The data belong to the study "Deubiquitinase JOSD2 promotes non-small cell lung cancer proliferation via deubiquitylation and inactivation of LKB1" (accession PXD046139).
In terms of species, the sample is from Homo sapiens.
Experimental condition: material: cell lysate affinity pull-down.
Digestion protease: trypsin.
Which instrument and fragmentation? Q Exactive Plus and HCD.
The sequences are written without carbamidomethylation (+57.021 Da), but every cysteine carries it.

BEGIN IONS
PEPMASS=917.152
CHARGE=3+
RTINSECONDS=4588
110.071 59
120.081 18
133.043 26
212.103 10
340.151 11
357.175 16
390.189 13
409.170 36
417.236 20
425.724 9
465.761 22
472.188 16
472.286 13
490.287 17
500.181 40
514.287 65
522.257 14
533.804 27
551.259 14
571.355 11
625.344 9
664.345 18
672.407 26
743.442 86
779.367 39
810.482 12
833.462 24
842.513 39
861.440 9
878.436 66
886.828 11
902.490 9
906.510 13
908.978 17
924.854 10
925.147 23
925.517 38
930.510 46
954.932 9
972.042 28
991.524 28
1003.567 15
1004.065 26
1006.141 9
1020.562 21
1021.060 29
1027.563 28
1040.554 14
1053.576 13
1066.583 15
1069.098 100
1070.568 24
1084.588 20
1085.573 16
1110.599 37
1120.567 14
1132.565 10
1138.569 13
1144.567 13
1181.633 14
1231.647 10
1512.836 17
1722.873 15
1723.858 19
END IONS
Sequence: [Gln->pyro-Glu]-QDLCLPPPPHVPLAFGPPPPQAPAPR 90%
Mods: cyclisation to pyroglutamate on the N-terminus; Formula: C129H193N33O32S; Explained intensity: 41%; Backbone bonds with an ion: 11 of 25; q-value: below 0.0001; Species: Homo sapiens
Annotation:
  1069.098 y21^2+
  514.287 y10^2+
  110.071 imm. H
  930.510 y9
  500.181 b4
  1021.060 y20^2+ M+1
  972.042 y19^2+
  1027.563 y10
  133.043 imm. C(cam)
  833.462 y8
  465.761 y9^2+
  1020.562 y20^2+
  1084.588 y11
  417.236 y8^2+
  120.081 imm. F
  1512.836 y15
  472.188 a4
  1722.873 b16
  340.151 b3
  1231.647 y12
  625.344 int. PPPPHV